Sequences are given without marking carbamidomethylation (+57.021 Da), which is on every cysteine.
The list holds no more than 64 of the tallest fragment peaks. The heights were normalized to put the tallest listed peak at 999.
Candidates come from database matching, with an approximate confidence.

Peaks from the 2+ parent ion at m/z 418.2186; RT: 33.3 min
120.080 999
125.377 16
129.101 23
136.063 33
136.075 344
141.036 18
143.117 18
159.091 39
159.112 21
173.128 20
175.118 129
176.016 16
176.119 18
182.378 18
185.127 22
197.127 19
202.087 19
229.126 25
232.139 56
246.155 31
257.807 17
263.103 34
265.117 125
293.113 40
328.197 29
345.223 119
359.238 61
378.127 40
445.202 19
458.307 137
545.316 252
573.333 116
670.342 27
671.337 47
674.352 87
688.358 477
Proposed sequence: FN(deam)DILGR (99%)
Elemental formula: C37H58N10O12 | Calculated monoisotopic mass: 834.4236 Da | Share of listed intensity explained: 64% | Cleavages seen: 6 of 6 | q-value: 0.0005 | Protein match: Casein kinase II subunit alpha (kin-3, P18334) | Protein's organism: Caenorhabditis elegans | Order not fixed by the main ion series: none
Assigned peaks:
120.080 → immonium F
688.358 → y6+
458.307 → y4+
175.118 → y1+
345.223 → y3+
573.333 → y5+
232.139 → y2+
671.337 → y6-NH3+
378.127 → b3+
263.103 → b2+
328.197 → y3-NH3+
670.342 → y6-H2O+
176.119 → y1+ isotope

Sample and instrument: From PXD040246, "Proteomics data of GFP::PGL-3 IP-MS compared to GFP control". Species sampled: Caenorhabditis elegans. The sample: material: embryos; treatment: heat stress (26 °C); extract: GFP-Trap immunoprecipitation. Digest: trypsin. Which instrument and fragmentation? Orbitrap Exploris 480 and HCD.